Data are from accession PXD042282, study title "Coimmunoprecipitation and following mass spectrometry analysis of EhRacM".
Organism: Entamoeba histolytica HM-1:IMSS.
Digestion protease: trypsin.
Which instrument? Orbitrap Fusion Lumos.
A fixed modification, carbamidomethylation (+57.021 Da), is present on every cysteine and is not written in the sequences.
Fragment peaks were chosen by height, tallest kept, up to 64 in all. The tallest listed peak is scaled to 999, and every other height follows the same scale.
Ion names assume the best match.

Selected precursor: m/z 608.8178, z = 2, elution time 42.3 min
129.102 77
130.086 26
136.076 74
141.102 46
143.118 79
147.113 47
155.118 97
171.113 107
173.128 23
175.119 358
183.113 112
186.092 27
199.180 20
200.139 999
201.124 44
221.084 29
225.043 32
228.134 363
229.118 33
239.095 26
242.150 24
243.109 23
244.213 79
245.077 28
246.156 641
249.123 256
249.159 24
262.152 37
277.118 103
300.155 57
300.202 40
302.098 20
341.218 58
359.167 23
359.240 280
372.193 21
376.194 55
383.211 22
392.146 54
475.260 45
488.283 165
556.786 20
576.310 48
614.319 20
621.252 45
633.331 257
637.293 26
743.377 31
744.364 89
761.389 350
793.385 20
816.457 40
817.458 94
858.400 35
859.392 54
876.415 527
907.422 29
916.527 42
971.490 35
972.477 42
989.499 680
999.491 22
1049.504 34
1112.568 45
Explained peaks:
  173.13 internal-TV-CO
  175.12 y1
  183.11 internal-TV-H2O
  200.14 a2
  201.12 internal-TV
  228.13 b2
  229.12 internal-LD
  262.15 y2
  341.22 b3
  359.17 y3-NH3
  372.19 y7-H2O^2
  376.19 y3
  475.26 y4
  576.31 y5
  633.33 y6
  743.38 y7-H2O
  744.36 y7-NH3
  761.39 y7
  858.40 y8-H2O
  859.39 y8-NH3
  876.42 y8
  971.49 y9-H2O
  972.48 y9-NH3
  989.50 y9
Match: NILDQGTVNSR (prob. 99%)
Chemical formula: C49H85N17O19; Calculated mass: 1215.6208 Da; Precursor error: +0.2 ppm; Bonds covered: 9 of 10; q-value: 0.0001; From protein: HEAT repeat domain containing protein (EHI_124530, C4LZI8); Taxon: Entamoeba histolytica; Order taken from the database: N1-I2